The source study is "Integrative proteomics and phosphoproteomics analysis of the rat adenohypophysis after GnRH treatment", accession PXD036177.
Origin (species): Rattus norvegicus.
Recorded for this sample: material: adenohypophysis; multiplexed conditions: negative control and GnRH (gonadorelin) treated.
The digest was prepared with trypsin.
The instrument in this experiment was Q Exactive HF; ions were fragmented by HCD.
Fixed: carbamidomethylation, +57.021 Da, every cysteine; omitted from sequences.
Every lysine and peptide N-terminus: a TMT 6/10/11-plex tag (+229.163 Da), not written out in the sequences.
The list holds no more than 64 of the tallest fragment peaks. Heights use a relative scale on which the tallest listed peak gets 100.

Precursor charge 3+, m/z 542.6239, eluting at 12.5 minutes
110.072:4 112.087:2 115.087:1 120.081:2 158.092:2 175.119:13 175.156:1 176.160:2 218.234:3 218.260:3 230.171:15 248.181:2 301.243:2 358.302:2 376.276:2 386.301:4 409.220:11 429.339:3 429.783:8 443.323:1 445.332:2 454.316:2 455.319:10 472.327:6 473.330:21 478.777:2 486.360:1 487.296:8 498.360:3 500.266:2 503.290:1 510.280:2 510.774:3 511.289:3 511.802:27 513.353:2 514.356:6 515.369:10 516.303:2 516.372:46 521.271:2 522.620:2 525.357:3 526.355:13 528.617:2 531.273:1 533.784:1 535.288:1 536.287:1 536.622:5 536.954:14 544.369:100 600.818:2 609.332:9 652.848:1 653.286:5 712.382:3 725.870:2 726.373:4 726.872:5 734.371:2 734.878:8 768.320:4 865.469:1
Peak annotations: {"y1 +R": 175.119, "y3 +SF": 409.220, "y5 +ED": 653.286, "y6 +D": 768.320, "b3++ +RKD": 429.783, "b4++ +D": 487.296, "b6++ +ED": 609.332, "b7++ +S": 652.848, "y1-NH3": 158.092, "b6-NH3++": 600.818, "parent-H2O+++": 536.622, "parent-NH3+++": 536.954, "immonium R-NH3": 112.087, "immonium F": 120.081, "whole tag": 230.171}
Best match: RKDDEDSFR - fairly confident, 90%
Mods: only the fixed ones; Elemental formula: C63[13C]8H114N18[15N]2O23; Calculated mass: 1624.8575 Da; Share of listed intensity explained: 23%; Neutral mass: 1624.850 Da; Stretches of unproven order: R1-D3, E5-D6